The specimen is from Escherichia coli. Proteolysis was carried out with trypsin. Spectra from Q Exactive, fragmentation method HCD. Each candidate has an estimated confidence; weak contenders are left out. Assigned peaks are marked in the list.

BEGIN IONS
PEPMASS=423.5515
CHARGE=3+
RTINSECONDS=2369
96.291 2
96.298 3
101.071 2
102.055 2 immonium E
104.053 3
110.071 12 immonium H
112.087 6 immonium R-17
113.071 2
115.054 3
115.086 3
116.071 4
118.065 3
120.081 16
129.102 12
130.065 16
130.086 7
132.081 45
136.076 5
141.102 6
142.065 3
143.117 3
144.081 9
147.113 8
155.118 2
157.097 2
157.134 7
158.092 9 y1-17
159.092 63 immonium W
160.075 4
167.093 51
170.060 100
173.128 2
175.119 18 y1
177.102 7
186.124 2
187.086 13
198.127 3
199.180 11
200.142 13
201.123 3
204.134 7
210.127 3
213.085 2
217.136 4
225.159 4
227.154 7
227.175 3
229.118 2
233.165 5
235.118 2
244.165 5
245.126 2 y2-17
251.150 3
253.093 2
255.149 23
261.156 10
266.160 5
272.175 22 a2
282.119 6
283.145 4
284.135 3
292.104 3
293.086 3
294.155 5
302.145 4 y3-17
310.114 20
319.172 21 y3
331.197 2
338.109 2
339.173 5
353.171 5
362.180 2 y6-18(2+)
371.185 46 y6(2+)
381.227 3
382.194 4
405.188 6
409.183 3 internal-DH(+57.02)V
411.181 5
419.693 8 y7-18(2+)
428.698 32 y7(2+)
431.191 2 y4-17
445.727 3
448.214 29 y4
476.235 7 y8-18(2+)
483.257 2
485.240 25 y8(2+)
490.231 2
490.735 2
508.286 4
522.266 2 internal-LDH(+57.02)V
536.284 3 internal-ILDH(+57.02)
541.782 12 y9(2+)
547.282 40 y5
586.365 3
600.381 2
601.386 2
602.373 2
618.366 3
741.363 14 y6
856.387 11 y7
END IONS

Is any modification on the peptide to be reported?
Yes, it has carbamidomethylation on H5.

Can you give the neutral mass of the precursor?
Mass (neutral) 1267.633 Da, computed as (m/z − 1.00728) × 3.

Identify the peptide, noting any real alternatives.
WILDH(+57.02)VEGSR (good, 90%)